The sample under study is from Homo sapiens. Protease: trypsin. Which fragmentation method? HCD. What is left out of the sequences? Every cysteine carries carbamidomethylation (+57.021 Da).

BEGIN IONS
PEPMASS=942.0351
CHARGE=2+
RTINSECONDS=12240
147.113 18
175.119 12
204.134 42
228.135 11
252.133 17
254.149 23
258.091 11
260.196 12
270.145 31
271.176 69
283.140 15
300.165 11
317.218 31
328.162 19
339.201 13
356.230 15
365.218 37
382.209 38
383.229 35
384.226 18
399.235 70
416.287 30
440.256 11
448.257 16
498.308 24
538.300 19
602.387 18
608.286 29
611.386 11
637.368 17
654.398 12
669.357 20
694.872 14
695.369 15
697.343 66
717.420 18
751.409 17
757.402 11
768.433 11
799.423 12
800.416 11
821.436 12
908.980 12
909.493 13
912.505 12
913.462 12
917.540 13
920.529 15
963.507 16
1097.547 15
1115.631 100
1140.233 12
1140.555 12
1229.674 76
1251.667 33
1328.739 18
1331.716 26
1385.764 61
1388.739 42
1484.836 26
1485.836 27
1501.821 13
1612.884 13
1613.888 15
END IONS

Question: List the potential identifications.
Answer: (+43.01)-VKQVGVNPTSIDSVVIGK
How sure: confident
Next best: none found

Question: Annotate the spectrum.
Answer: y1 = 147.113, y2 = 204.134, QV internal = 228.135, b2-NH3 = 254.149, b2 = 271.176, y3 = 317.218, KQV internal = 356.230, b3-NH3 = 382.209, QVGV internal = 384.226, b3 = 399.235, y4 = 416.287, b4 = 498.308, b5-NH3 = 538.300, y6 = 602.387, b6-NH3 = 637.368, b6 = 654.398, y7 = 717.420, b7-NH3 = 751.409, b7 = 768.433, y9 = 917.540, y11 = 1115.631, y12 = 1229.674, y13 = 1328.739, y14 = 1385.764, y15 = 1484.836, y15 13C = 1485.836, y16 = 1612.884, y16 13C = 1613.888

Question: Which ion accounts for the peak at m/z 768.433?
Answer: Identity of m/z 768.433: b7 - the first 7 residues (VKQVGVN), charge 1+.

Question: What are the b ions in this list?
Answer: b2, b3, b4, b6 and b7.